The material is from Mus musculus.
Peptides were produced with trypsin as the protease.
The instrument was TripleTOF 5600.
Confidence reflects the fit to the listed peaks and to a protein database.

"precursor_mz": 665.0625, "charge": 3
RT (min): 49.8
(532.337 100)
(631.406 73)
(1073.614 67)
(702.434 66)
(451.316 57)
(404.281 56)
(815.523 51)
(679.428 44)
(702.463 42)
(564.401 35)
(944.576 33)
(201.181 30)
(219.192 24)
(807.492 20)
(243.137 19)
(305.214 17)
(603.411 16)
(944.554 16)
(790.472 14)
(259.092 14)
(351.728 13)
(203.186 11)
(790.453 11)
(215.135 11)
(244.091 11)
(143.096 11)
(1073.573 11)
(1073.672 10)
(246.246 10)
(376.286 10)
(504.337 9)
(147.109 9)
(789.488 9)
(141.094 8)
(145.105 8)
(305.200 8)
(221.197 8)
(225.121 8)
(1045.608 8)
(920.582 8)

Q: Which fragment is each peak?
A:
ion	m/z
y1	451.32
y2	564.40
y3	679.43
y4	807.49
y5	920.58
b1	404.28
b2	532.34
b3	631.41
b4	702.43
b5	815.52
b6	944.58
b7	1073.61
y4-H2O	789.49
y4-NH3	790.45
a1	376.29
a2	504.34
a3	603.41
int QD	244.09
int EE	259.09
tag ion	305.21

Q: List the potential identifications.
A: (itraq8)-VQVALEELQDLK(itraq8) (99%)

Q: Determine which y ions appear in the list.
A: y1, y2, y3, y4 and y5.

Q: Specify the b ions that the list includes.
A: b1, b2, b3, b4, b5, b6 and b7.